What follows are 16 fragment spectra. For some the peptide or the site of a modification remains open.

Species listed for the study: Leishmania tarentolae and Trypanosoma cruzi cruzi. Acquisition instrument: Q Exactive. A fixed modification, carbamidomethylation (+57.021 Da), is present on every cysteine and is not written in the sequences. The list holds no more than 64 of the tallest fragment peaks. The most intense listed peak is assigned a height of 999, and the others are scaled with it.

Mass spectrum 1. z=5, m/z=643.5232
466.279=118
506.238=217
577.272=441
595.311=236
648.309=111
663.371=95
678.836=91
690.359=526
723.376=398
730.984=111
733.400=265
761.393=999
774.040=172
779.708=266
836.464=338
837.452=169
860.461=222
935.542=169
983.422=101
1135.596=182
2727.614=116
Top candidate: not identified
Neutral mass: 3212.580 Da

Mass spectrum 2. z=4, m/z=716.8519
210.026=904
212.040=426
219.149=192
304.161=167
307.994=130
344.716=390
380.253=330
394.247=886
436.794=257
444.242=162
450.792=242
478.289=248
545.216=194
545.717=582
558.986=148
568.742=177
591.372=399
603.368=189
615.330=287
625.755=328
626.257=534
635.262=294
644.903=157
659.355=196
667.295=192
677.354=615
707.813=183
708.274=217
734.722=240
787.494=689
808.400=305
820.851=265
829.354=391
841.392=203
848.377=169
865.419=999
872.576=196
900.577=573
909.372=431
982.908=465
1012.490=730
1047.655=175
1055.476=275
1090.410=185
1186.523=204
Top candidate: AIHRIPVIFCCENNQFGMGTSKER
Confidence: 99%
Lower-ranked matches: none
Precursor mass error: +3.7 ppm | Neutral mass: 2863.378 Da
Interpreted peaks: 304.161 (y2), 344.716 (b6(2+)), 394.247 (b7(2+)), 450.792 (b8(2+)), 478.289 (b4), 591.372 (b5), 659.355 (y6-18), 677.354 (y6), 787.494 (b7), 808.400 (y7), 820.851 (y14-17(2+)), 829.354 (y14(2+)), 865.419 (y8), 872.576 (a8), 900.577 (b8), 909.372 (y15(2+)), 982.908 (y16(2+)), 1012.490 (y9), 1047.655 (b9)

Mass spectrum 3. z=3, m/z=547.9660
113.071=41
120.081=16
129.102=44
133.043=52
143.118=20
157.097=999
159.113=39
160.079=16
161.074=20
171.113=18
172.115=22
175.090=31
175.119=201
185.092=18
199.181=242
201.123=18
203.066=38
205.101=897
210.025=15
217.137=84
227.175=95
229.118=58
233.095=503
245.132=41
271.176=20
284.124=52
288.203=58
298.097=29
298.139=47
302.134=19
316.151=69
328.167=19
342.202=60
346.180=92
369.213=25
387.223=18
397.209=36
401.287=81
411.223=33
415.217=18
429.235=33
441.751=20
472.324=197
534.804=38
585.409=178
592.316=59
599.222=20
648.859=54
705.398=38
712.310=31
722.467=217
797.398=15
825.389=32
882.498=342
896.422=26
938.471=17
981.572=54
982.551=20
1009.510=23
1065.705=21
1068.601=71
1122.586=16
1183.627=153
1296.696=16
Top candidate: TMLLDSVCHLALIR
Confidence: 99%
Lower-ranked matches: none
Precursor mass error: +1.2 ppm | Neutral mass: 1640.876 Da
Interpreted peaks: 133.043 (imm(C(cam))), 175.119 (y1), 199.181 (internal LL-28), 201.123 (internal LD-28), 203.066 (internal DS), 205.101 (a2), 217.137 (internal ML-28), 227.175 (internal LL), 229.118 (internal LD), 233.095 (b2), 245.132 (internal ML), 271.176 (y2-17), 284.124 (internal DSV-18), 288.203 (y2), 298.097 (internal CH), 298.139 (internal LDS-18), 302.134 (internal DSV), 316.151 (internal LDS), 328.167 (b3-18), 342.202 (internal LLD), 346.180 (b3), 401.287 (y3), 415.217 (internal LDSV), 429.235 (internal LLDS), 441.751 (y7(2+)), 472.324 (y4), 534.804 (y9(2+)), 585.409 (y5), 592.316 (y10(2+)), 648.859 (y11(2+)), 705.398 (y12(2+)), 722.467 (y6), 882.498 (y7), 981.572 (y8), 1068.601 (y9), 1183.627 (y10)

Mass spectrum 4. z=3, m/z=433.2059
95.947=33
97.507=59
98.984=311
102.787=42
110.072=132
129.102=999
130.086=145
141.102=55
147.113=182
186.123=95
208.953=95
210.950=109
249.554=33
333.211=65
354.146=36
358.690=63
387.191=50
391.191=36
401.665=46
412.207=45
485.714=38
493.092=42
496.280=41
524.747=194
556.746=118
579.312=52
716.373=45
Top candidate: no reliable match
Neutral mass: 1296.596 Da

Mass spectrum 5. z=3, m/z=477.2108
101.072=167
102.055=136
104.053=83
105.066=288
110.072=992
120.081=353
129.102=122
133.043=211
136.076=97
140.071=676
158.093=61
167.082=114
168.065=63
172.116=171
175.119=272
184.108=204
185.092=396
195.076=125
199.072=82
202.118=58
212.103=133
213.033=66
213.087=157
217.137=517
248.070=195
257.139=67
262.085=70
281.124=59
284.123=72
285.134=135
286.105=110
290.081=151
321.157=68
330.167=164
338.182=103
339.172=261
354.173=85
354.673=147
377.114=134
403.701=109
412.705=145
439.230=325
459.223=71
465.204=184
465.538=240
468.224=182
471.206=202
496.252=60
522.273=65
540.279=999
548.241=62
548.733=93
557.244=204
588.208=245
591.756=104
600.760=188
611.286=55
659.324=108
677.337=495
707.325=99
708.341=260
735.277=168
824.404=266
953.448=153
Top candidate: QTSCEFHTTYR
Confidence: 99%
Lower-ranked matches: none
Precursor mass error: +0.9 ppm | Neutral mass: 1428.611 Da
Interpreted peaks: 101.072 (a1), 102.055 (imm(E)), 110.072 (imm(H)), 120.081 (imm(F)), 133.043 (imm(C(cam))), 136.076 (imm(Y)), 158.093 (y1-17), 175.119 (y1), 202.118 (a2), 212.103 (b2-18), 213.087 (b2-17), 248.070 (internal SC), 257.139 (internal FH-28), 262.085 (internal CE-28), 285.134 (internal FH), 290.081 (internal CE), 321.157 (y2-17), 330.167 (y5-18(2+)), 338.182 (y2), 339.172 (y5(2+)), 377.114 (internal SCE), 403.701 (y6-18(2+)), 412.705 (y6(2+)), 439.230 (y3), 468.224 (y7-18(2+)), 471.206 (prec-18(3+)), 522.273 (y4-18), 540.279 (y4), 548.241 (y8-18(2+)), 548.733 (y8-17(2+)), 557.244 (y8(2+)), 588.208 (b5-18), 591.756 (y9-18(2+)), 600.760 (y9(2+)), 659.324 (y5-18), 677.337 (y5), 735.277 (b6-18), 824.404 (y6), 953.448 (y7)

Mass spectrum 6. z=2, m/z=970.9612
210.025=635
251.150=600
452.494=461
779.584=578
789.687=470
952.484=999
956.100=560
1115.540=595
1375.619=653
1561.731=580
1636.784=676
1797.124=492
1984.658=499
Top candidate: no reliable match
Neutral mass: 1939.908 Da

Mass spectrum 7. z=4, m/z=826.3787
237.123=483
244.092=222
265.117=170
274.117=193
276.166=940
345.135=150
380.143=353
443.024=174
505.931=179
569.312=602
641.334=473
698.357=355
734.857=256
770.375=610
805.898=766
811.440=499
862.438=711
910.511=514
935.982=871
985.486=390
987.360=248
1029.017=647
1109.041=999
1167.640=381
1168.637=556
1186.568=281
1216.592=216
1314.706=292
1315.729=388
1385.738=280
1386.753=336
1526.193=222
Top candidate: no peptide assigned
Neutral mass: 3301.486 Da

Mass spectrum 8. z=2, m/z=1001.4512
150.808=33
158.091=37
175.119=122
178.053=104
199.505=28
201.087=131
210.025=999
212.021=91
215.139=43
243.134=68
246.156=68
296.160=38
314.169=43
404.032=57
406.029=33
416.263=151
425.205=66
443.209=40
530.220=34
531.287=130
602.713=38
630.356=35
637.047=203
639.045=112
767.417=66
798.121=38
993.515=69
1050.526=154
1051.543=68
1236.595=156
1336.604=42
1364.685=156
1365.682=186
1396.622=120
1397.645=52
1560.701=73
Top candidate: ELAEYCGEGPEHVDAVAR
Confidence: 99%
Lower-ranked matches: none
Precursor mass error: -1.0 ppm | Neutral mass: 2000.888 Da
Interpreted peaks: 158.091 (y1-17), 175.119 (y1), 215.139 (a2), 243.134 (b2), 246.156 (y2), 296.160 (b3-18), 314.169 (b3), 416.263 (y4), 425.205 (b4-18), 443.209 (b4), 531.287 (y5), 630.356 (y6), 767.417 (y7), 993.515 (y9), 1050.526 (y10), 1051.543 (y10 isotope), 1236.595 (y12), 1396.622 (y13), 1397.645 (y13 isotope)

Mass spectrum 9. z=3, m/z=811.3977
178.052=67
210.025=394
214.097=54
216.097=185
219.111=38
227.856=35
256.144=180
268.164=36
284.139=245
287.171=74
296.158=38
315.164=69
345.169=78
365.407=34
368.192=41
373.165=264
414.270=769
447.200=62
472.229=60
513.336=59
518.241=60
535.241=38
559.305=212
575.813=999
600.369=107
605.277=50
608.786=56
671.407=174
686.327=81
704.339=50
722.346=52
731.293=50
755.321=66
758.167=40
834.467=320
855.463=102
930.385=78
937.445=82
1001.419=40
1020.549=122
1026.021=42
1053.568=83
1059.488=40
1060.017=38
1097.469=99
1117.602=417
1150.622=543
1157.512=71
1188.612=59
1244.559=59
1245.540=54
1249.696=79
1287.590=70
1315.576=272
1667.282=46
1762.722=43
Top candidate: SAGVAAQHSQCFAPWYASVPGLK
Confidence: 99%
Lower-ranked matches: none
Precursor mass error: -1.2 ppm | Neutral mass: 2431.171 Da
Interpreted peaks: 216.097 (b3), 219.111 (internal FA), 256.144 (internal PW-28), 268.164 (internal PGL), 284.139 (internal PW), 287.171 (a4), 315.164 (b4), 368.192 (b5-18), 414.270 (y4), 447.200 (internal PWY), 513.336 (y5), 518.241 (internal APWY), 559.305 (y10(2+)), 600.369 (y6), 605.277 (internal PWYAS), 671.407 (y7), 704.339 (b8-18), 722.346 (b8), 834.467 (y8), 937.445 (b10), 1020.549 (y9), 1097.469 (b11), 1117.602 (y10), 1287.590 (a13), 1315.576 (b13)

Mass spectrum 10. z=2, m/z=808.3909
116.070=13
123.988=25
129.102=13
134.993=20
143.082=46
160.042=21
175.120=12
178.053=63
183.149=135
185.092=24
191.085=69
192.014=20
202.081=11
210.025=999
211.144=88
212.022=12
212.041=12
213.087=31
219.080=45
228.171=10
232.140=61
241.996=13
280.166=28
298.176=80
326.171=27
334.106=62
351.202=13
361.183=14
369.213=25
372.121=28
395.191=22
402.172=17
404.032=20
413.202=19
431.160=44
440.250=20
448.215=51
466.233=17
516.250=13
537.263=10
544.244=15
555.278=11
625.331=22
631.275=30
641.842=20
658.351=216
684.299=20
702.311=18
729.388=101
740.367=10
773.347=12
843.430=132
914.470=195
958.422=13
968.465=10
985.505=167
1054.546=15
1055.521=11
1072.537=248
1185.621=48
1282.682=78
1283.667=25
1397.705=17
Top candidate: SMDP[+15.9949]LAAANAPISEGR
Confidence: 99%
Lower-ranked matches: none
Precursor mass error: +0.0 ppm | Neutral mass: 1614.767 Da
Interpreted peaks: 175.120 (y1), 191.085 (a2), 219.080 (b2), 232.140 (y2), 298.176 (internal P[+15.9949]LA), 334.106 (b3), 361.183 (y3), 369.213 (internal P[+15.9949]LAA), 413.202 (internal DP[+15.9949]LA), 440.250 (internal P[+15.9949]LAAA), 448.215 (y4), 631.275 (b6), 641.842 (y13(2+)), 658.351 (y6), 684.299 (b7-18), 702.311 (b7), 729.388 (y7), 773.347 (b8), 843.430 (y8), 914.470 (y9), 958.422 (b10), 985.505 (y10), 1282.682 (y13), 1283.667 (y13 isotope), 1397.705 (y14)

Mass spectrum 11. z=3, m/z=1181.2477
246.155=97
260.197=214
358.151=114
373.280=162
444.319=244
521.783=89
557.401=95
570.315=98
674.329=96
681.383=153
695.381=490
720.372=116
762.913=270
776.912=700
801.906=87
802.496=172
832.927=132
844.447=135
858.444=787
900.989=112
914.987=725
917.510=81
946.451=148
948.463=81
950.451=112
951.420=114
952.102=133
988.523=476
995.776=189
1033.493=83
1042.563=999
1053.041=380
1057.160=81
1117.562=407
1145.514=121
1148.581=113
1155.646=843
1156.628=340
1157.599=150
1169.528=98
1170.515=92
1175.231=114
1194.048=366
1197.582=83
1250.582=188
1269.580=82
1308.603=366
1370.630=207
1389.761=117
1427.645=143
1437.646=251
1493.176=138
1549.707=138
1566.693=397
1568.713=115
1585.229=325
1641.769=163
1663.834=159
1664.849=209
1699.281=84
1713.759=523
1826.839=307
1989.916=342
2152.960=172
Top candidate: RLTQSKNVDIPHYYLFEECCADNMLALIK
Confidence: 99%
Lower-ranked matches: none
Precursor mass error: +0.3 ppm | Neutral mass: 3540.721 Da
Interpreted peaks: 260.197 (y2), 373.280 (y3), 444.319 (y4), 521.783 (b9(2+)), 557.401 (y5), 674.329 (internal PHYYL), 695.381 (b12(2+)), 776.912 (b13(2+)), 858.444 (b14(2+)), 914.987 (b15(2+)), 917.510 (y8), 1042.563 (b9), 1053.041 (b17(2+)), 1117.562 (b18(2+)), 1145.514 (y18(2+)), 1148.581 (y10), 1155.646 (b10), 1175.231 (prec-18(3+)), 1194.048 (y19(2+)), 1197.582 (b19(2+)), 1250.582 (y20(2+)), 1308.603 (y11), 1370.630 (b22(2+)), 1389.761 (b12), 1427.645 (b23(2+)), 1437.646 (y12), 1493.176 (b24(2+)), 1549.707 (b25(2+)), 1566.693 (y13), 1585.229 (b26(2+)), 1641.769 (b27(2+)), 1713.759 (y14), 1826.839 (y15), 1989.916 (y16), 2152.960 (y17)

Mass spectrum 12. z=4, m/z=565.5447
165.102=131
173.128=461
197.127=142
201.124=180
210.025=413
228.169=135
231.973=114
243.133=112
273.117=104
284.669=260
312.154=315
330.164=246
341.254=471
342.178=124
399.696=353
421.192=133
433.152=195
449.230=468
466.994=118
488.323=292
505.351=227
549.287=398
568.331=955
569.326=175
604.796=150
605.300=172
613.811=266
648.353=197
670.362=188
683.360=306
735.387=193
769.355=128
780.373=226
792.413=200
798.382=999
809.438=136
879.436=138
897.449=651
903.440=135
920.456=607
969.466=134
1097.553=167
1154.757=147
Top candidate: KVLFCSGQIESIVDDHRQK
Confidence: 99%
Lower-ranked matches: none
Precursor mass error: +0.9 ppm | Neutral mass: 2258.150 Da
Interpreted peaks: 173.128 (internal SI-28), 201.124 (internal SI), 228.169 (b2), 243.133 (internal IE), 273.117 (internal SGQ), 284.669 (y4(2+)), 312.154 (internal IES-18), 330.164 (internal IES), 341.254 (b3), 342.178 (y5(2+)), 399.696 (y6(2+)), 421.192 (internal LFC), 433.152 (internal CSGQ), 449.230 (y7(2+)), 488.323 (b4), 549.287 (y9(2+)), 568.331 (y4), 569.326 (y4 isotope), 604.796 (y10-18(2+)), 605.300 (y10-17(2+)), 613.811 (y10(2+)), 648.353 (b5), 670.362 (y11(2+)), 683.360 (y5), 735.387 (b6), 780.373 (y6-18), 792.413 (b7), 798.382 (y6), 879.436 (y7-18), 897.449 (y7), 903.440 (b8-17), 920.456 (b8), 1097.553 (y9)

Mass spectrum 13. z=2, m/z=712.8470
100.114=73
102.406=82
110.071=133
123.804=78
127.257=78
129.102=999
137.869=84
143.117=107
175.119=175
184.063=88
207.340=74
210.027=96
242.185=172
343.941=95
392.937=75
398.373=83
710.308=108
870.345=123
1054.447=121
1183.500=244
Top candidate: no confident match
Neutral mass: 1423.679 Da

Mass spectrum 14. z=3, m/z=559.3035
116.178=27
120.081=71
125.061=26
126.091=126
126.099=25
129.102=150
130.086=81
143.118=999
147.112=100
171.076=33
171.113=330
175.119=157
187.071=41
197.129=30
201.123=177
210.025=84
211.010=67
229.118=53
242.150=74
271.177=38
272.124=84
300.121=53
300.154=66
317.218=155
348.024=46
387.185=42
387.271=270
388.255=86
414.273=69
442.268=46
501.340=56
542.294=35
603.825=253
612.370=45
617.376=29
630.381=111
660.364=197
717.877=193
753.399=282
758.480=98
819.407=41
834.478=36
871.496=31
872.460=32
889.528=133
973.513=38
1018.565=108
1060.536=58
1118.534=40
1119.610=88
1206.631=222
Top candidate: GLADISTEMKELAK[+42.0106]K
Confidence: 99%
Lower-ranked matches: none
Precursor mass error: +1.5 ppm | Neutral mass: 1674.889 Da
Interpreted peaks: 126.091 (imm(K(ac)-17)), 129.102 (y1-18), 130.086 (y1-17), 143.118 (a2), 147.112 (y1), 171.113 (b2), 187.071 (internal AD), 201.123 (internal IS), 229.118 (internal DI), 242.150 (b3), 300.154 (internal LAD), 317.218 (y2), 387.185 (internal ADIS), 388.255 (y3), 442.268 (internal KELA), 501.340 (y4), 603.825 (y10(2+)), 612.370 (y5-18), 630.381 (y5), 660.364 (y11(2+)), 717.877 (y12(2+)), 753.399 (y13(2+)), 758.480 (y6), 871.496 (y7-18), 889.528 (y7), 1018.565 (y8), 1119.610 (y9), 1206.631 (y10)

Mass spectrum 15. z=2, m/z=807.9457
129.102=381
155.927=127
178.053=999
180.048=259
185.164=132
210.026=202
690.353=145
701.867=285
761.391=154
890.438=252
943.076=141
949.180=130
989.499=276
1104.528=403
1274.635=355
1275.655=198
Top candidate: not identified
Neutral mass: 1613.877 Da

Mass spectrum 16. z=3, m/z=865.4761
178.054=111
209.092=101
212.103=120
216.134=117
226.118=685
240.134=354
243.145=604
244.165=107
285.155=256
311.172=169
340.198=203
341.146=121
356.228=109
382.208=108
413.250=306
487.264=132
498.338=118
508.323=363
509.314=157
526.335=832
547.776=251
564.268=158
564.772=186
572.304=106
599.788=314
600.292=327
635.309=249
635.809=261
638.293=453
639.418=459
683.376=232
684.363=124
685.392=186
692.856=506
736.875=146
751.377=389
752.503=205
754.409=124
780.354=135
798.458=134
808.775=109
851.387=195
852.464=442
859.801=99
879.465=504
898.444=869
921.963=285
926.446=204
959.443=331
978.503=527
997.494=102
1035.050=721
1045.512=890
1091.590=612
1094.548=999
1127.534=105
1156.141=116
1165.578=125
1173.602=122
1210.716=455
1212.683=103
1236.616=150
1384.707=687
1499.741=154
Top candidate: GLNKLILSKQDPNKFFITCTTR
Confidence: 99%
Lower-ranked matches: none
Precursor mass error: +0.6 ppm | Neutral mass: 2593.406 Da
Interpreted peaks: 212.103 (internal PN), 216.134 (internal SK), 243.145 (internal NK), 285.155 (b3), 340.198 (internal PNK), 341.146 (internal QDP), 356.228 (internal LNK), 413.250 (b4), 487.264 (internal PNKF), 498.338 (a5), 508.323 (b5-18), 509.314 (b5-17), 526.335 (b5), 638.293 (y5), 639.418 (b6), 692.856 (y11(2+)), 751.377 (y6), 752.503 (b7), 808.775 (y20(3+)), 859.801 (prec-17(3+)), 898.444 (y7), 921.963 (y15(2+)), 978.503 (y16(2+)), 1035.050 (y17(2+)), 1045.512 (y8), 1091.590 (y18(2+)), 1173.602 (y9), 1210.716 (b11), 1384.707 (y11), 1499.741 (y12)